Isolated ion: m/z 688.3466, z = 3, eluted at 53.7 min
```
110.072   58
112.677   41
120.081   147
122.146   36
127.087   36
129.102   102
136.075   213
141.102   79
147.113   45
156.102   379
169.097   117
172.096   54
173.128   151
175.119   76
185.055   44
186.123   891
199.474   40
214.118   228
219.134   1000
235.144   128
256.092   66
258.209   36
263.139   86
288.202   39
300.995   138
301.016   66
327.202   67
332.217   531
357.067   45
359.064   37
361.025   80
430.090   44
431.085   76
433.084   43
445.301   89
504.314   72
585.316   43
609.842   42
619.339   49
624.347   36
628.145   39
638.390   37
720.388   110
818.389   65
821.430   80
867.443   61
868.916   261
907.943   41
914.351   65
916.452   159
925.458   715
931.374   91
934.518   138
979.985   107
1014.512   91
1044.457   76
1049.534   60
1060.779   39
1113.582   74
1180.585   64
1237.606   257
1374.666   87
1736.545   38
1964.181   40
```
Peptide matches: {"NVLTNFHGM[Oxidation]DLTTDK[Lactyl]LR": "50%", "something else": "50%"}
Neutral mass: 2062.018 Da
Annotated peaks: 110.072: immonium H, 120.081: immonium F, 175.119: y1, 186.123: a2, 214.118: b2, 288.202: y2, 327.202: b3, 818.389: y13(2+), 868.916: y14(2+), 916.452: y15-H2O(2+), 925.458: y15(2+), 1180.585: y9, 1237.606: y10, 1374.666: y11

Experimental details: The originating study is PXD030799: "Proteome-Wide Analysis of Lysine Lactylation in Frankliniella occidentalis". The sample was prepared from Frankliniella sp. BIOUG14947-G11. Sample conditions: material: whole insect; extract: anti-lactyllysine immunoaffinity enrichment. Cleaved with trypsin. Data were collected with HCD fragmentation on Q Exactive HF.